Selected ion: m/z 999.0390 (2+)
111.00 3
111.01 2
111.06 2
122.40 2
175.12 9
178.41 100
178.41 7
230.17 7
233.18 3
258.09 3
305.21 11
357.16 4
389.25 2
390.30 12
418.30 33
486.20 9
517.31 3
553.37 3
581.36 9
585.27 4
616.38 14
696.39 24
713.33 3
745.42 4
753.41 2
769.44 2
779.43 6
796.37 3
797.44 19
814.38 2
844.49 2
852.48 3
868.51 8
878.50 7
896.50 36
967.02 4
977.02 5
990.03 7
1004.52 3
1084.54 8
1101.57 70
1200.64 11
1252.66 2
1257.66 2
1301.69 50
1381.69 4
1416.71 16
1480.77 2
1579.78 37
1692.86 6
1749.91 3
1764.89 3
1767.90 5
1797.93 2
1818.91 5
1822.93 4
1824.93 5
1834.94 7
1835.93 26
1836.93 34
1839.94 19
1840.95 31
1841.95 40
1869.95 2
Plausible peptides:
1. (tmtpro)-LYDTVPC(cam)VEVQTLR, secure
PTMs: a TMTpro tag on the N-terminus and carbamidomethylation on C7; Precursor mass error: +0.5 ppm; Explained intensity: 57%; Bonds covered: 12 of 13; Neutral mass: 1996.063 Da
Annotated peaks: 175.12 is y1, 389.25 is y3, 517.31 is y4, 616.38 is y5, 745.42 is y6, 844.49 is y7, 1004.52 is y8, 1101.57 is y9, 1200.64 is y10, 1301.69 is y11, 1416.71 is y12, 1579.78 is y13, 418.30 is b1, 581.36 is b2, 696.39 is b3, 797.44 is b4, 896.50 is b5, 1252.66 is b8, 1381.69 is b9, 1480.77 is b10, 1084.54 is y9-17, 779.43 is b4-18, 878.50 is b5-18, 1692.86 is b12-17, 390.30 is a1, 553.37 is a2, 769.44 is a4, 868.51 is a5, 990.03 is precursor-18(2+), 258.09 is PC(cam) internal, 357.16 is VPC(cam) internal, 486.20 is PC(cam)VE internal, 585.27 is PC(cam)VEV internal, 713.33 is PC(cam)VEVQ internal, 305.21 is whole tag

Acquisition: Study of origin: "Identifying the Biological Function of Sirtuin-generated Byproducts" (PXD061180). The sample originates from Homo sapiens. Proteins were subjected to digestion with trypsin. The fragmentation method was HCD, and the measurements were made on Orbitrap Fusion Lumos.